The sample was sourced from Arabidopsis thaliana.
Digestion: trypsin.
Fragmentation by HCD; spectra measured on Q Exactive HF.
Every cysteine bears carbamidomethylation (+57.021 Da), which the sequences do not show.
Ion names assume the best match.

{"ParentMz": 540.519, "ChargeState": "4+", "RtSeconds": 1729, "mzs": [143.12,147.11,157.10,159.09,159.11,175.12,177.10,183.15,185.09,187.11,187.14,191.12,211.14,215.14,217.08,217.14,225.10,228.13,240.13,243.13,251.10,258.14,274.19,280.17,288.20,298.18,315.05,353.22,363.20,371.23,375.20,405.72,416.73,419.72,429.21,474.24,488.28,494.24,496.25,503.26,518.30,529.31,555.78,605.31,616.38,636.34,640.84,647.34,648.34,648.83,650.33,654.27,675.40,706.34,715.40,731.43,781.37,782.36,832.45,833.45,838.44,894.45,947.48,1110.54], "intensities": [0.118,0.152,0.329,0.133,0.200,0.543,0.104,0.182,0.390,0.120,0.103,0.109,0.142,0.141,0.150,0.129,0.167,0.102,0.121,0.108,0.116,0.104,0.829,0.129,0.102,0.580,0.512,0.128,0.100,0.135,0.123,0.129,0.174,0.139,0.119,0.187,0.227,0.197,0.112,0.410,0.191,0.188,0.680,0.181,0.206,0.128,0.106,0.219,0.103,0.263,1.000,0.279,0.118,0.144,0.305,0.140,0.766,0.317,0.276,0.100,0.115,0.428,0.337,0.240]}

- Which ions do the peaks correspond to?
    175.12 y1
  375.20 y3
  488.28 y4
  616.38 y5
  832.45 y7
  416.73 y7++
  947.48 y8
  474.24 y8++
  1110.54 y9
  555.78 y9++
  605.31 y10++
  648.83 y11++
  706.34 y12++
  258.14 b2
  371.23 b3
  518.30 b4
  647.34 b5
  240.13 b2-H2O
  353.22 b3-H2O

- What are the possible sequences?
  KELFETDSVYDSEKLAER, very strong